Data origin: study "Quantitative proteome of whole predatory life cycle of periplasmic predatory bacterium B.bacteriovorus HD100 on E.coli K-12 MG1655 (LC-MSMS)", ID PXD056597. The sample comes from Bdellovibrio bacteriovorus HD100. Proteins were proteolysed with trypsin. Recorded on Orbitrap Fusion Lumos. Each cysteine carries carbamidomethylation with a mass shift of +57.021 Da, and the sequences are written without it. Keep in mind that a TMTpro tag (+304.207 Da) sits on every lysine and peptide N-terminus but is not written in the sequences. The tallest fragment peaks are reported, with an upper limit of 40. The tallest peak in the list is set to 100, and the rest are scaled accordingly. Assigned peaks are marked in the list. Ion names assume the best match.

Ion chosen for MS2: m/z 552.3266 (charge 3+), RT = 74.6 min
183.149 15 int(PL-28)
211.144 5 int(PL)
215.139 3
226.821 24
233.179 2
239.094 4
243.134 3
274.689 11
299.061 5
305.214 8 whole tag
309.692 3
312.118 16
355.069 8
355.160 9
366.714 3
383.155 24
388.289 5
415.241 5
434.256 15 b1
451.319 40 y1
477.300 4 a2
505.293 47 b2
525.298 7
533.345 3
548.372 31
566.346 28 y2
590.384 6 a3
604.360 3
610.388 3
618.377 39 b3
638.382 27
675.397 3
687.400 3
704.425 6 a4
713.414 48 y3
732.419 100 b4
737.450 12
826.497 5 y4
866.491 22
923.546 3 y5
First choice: EAINPLFDK [firm, 99%]
Modifications: only the fixed ones; Formula: C64[13C]14H125N13[15N]4O21; Calculated monoisotopic mass: 1653.9587 Da; Protein match: Putative chemotaxis protein CheX (cheX, Q6MM24); Position in protein: 7-15; Organism: Bdellovibrio bacteriovorus; Neutral mass: 1653.958 Da